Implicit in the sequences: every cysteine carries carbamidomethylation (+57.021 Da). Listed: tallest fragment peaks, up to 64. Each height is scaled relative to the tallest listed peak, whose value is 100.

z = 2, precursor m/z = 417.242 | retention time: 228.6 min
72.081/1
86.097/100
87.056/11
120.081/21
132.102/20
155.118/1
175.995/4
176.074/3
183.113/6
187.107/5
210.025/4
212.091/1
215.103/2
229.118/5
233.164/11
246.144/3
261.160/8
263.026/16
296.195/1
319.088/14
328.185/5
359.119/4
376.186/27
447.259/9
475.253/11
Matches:
1) FLDVLNI (0.99)
Modified residues: none | Bond coverage: 5 of 6 | Protein: tRNA-cytidine(32) 2-sulfurtransferase (ttcA, Q88MD2) | Protein positions: 268-274 | Organism: Pseudomonas putida
Interpreted peaks: 72.081 = immonium V, 86.097 = immonium L/I, 87.056 = immonium N, 120.081 = immonium F, 132.102 = y_1, 187.107 = internal DV-CO, 215.103 = internal DV, 229.118 = y_2-NH3, 233.164 = a_2, 246.144 = y_2, 261.160 = b_2, 328.185 = internal LDV, 376.186 = b_3, 447.259 = a_4, 475.253 = b_4

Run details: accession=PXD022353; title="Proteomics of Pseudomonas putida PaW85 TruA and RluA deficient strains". Sampled organism(s): Pseudomonas putida KT2440. Conditions of this sample: strain: PaW85 (KT2440 isogenic); material: whole cells; genotype: rluA deletion; medium: M9 glucose + casamino acids; time: mid-log phase. Digest: trypsin. Recorded on LTQ Orbitrap XL.